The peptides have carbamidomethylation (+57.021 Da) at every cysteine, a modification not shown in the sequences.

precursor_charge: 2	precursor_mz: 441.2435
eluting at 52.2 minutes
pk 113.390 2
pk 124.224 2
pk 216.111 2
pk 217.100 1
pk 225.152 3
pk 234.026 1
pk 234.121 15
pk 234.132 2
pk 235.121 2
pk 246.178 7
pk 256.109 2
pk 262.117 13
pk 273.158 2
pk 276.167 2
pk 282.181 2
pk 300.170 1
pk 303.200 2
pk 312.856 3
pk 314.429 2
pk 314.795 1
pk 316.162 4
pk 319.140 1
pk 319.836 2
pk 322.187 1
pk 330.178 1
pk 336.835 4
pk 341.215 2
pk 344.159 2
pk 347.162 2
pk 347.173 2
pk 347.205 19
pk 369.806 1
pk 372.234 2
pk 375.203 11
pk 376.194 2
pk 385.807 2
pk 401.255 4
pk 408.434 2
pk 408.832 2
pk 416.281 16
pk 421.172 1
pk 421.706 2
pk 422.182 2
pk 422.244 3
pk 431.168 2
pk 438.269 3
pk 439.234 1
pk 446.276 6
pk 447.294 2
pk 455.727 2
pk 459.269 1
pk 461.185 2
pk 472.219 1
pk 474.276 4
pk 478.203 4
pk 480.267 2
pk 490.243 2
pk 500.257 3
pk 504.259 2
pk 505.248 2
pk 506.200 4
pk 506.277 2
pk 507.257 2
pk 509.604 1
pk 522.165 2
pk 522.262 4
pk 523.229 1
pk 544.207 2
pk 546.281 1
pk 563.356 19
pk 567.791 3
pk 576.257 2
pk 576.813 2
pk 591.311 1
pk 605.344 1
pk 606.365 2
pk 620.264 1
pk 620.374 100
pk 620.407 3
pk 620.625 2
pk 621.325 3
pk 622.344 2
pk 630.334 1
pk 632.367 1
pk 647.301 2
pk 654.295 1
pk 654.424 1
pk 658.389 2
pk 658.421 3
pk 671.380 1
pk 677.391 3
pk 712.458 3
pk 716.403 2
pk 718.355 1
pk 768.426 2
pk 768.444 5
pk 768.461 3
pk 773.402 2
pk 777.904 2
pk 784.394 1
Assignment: no reliable match

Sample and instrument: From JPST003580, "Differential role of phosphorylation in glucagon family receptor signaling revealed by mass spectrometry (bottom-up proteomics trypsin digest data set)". Source species: Homo sapiens. Sample conditions: strain: FreeStyle 293-F; material: cells; treatment: biotinylated GCGR agonist; dose: 1 µM; time: 10 min. Protease used: trypsin.